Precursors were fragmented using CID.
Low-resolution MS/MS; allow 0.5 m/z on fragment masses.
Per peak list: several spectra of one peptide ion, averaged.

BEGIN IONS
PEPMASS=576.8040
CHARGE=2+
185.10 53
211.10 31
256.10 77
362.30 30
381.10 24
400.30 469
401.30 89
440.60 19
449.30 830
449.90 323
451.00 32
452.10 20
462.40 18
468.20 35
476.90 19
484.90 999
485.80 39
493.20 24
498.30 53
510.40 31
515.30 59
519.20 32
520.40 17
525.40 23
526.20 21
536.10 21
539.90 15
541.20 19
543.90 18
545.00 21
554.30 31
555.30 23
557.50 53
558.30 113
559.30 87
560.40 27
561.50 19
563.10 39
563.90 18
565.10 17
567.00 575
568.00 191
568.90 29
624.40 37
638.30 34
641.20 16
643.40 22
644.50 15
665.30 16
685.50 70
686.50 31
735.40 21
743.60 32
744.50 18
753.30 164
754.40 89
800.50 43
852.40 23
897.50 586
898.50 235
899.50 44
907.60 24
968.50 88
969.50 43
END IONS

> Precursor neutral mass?
1151.593 Da, found by subtracting 1.00728 from the m/z and multiplying the difference by 2.

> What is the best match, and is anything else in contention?
#1 LAAPDLGDPQR 0.99

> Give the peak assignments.
400.30 y3, 515.30 y4, 685.50 y6, 800.50 y7, 897.50 y8, 449.30 y8^2, 968.50 y9, 484.90 y9^2, 185.10 b2, 256.10 b3, 468.20 b5, 638.30 b7, 753.30 b8, 498.30 y4-17, 554.30 y5-18, 735.40 b8-18, 401.30 y3 isotope, 686.50 y6 isotope, 754.40 b8 isotope, 898.50 y8 isotope, 969.50 y9 isotope

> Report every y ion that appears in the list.
y3, y4, y6, y7, y8 and y9.

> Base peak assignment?
The peak at m/z 484.90 comes from y9^2, that is, the last 9 residues (APDLGDPQR), charge 2+.